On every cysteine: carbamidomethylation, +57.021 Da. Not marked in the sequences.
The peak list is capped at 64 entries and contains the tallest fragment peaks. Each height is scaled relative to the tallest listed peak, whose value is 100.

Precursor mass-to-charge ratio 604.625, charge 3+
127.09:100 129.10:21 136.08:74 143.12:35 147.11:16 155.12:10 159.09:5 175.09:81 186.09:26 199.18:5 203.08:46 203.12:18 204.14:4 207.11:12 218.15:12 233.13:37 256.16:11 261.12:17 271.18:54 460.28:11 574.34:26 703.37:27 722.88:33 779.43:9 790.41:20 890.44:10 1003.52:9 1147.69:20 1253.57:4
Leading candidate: GAGIPYEGNYSGWLEAK - 90%
Modified residues: none
Monoisotopic mass: 1810.8526 Da
Species: Pseudomonas putida
Order taken from the database: G1-G3, I4-Y6, E7-Y10, G12-W13, L14-E15
Annotated peaks:
127.09 100 unknown
129.10 21 y1-H2O
136.08 74 Y immonium
143.12 35 unknown
147.11 16 y1
155.12 10 unknown
159.09 5 W immonium
175.09 81 unknown
186.09 26 b3
199.18 5 unknown
203.08 46 unknown
203.12 18 unknown
204.14 4 unknown
207.11 12 unknown
218.15 12 y2
233.13 37 unknown
256.16 11 unknown
261.12 17 unknown
271.18 54 unknown
460.28 11 y4
574.34 26 unknown
703.37 27 y6
722.88 33 unknown
779.43 9 unknown
790.41 20 y7
890.44 10 unknown
1003.52 9 unknown
1147.69 20 unknown
1253.57 4 y11

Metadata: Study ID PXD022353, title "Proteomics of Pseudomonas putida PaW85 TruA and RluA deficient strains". The sample is from Pseudomonas putida KT2440. Recorded for this sample: strain: PaW85 (KT2440 isogenic); material: whole cells; genotype: wild type; medium: M9 glucose + casamino acids; time: mid-log phase. Proteins were digested with trypsin. The instrument in this experiment was LTQ Orbitrap XL.